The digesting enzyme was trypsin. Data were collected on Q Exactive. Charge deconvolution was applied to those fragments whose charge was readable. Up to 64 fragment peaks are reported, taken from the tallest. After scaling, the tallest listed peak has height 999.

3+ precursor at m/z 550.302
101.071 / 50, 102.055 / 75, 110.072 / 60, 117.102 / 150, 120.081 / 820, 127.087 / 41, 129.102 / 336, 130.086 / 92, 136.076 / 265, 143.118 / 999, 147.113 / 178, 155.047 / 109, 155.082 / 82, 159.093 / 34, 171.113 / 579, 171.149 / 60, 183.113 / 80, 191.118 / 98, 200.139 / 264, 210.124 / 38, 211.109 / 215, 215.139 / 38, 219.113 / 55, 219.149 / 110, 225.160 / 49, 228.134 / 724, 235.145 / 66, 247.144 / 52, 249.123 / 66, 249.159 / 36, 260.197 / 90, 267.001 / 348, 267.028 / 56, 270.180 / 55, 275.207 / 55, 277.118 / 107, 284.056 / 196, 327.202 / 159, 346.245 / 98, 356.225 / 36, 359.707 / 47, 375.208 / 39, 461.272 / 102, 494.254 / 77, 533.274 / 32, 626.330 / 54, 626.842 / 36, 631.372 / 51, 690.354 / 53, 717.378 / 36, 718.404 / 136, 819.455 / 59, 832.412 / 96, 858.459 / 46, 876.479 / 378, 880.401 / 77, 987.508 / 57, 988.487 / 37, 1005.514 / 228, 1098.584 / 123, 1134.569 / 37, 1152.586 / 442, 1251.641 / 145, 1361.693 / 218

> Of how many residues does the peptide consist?
Its length is 16 residues.

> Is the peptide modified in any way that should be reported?
Nope.

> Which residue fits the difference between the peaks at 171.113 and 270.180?
The gap amounts to 99.067; the matching residue is valine (V) at residue mass 99.068.

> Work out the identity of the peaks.
101.071  imm Q
102.055  imm E
120.081  imm F
129.102  y1-H2O
130.086  y1-NH3
143.118  a2
147.113  y1
171.113  b2
200.139  internal AK
219.149  internal VF-CO
228.134  internal VQ
247.144  internal VF
249.123  internal FE-CO
270.180  b3
275.207  y2
277.118  internal FE
327.202  internal VVQ
346.245  y3
359.707  y7(2+)
461.272  y4
494.254  y10-H2O(2+)
626.330  y12(2+)
631.372  y6
690.354  y13(2+)
718.404  y7
819.455  y8
858.459  y9-H2O
876.479  y9
987.508  y10-H2O
988.487  y10-NH3
1005.514  y10
1134.569  y11-H2O
1152.586  y11
1251.641  y12
1361.693  y13-H2O

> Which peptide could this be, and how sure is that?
{"AVVQVFEGTSGIDAKK": 0.99}

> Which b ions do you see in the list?
b2 and b3.

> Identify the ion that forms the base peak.
m/z 143.118 is assigned as a2, that is, the first 2 residues (AV), charge 1+, minus CO.

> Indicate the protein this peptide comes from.
Vacuolar proton pump subunit B (atp6v1b2, Q8QHA6), residues 93 to 108; it is shared, with other genes numbering 1.